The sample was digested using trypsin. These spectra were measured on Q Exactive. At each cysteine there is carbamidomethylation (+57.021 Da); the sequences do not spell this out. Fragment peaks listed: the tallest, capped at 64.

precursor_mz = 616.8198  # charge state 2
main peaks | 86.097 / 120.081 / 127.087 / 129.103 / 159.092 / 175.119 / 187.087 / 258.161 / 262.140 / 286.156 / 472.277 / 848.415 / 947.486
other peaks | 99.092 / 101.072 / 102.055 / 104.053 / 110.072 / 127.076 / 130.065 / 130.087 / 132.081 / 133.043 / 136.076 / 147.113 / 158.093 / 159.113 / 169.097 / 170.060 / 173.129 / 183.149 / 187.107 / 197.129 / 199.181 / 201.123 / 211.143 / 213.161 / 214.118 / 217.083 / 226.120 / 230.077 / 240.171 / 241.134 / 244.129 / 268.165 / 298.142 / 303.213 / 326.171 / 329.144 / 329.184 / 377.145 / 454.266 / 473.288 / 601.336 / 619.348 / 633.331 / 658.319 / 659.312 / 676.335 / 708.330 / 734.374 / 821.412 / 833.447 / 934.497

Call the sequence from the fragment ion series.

In neutral form, the 2+ precursor at m/z 616.8198 has a mass of 1231.625 Da.

From the C-terminus, the y series, with water plus one proton (19.018) as its origin:
y1 147.113: +128.095 = K
y2 262.140: +115.027 = D
y4 472.277: +210.137 = a gap, perhaps L/I + P
y5 619.348: +147.071 = F
y6 734.374: +115.026 = D
y7 848.415: +114.041 = N
y8 947.486: +99.071 = V
Mass difference, last y ion to MH+: 285.15 = a gap, perhaps E + R, or V + W

Partial sequence: (285.15 Da)VNDF(210.137 Da)DK.

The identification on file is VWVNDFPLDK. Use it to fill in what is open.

285.15: VW, 285.148 by calculation
210.137: PL, 210.137 by calculation
Whole peptide: calculated 1231.624 Da, measured 1231.625.

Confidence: secure, 99%
Assigned peaks: 86.097 L/I immonium, 472.277 y(4)+, 258.161 a(2)+, 286.156 b(2)+, 120.081 F immonium, 947.486 y(8)+, 129.103 y(1)-H2O+, 848.415 y(7)+, 159.092 W immonium, 262.140 y(2)+, 326.171 internal PLD, 619.348 y(5)+, 147.113 y(1)+, 329.144 internal VND, 130.087 y(1)-NH3+, 734.374 y(6)+, 244.129 y(2)-H2O+, 230.077 internal ND, 214.118 internal VN, 454.266 y(4)-H2O+, 211.143 internal PL, 183.149 internal PL-CO, 601.336 y(5)-H2O+, 377.145 internal NDF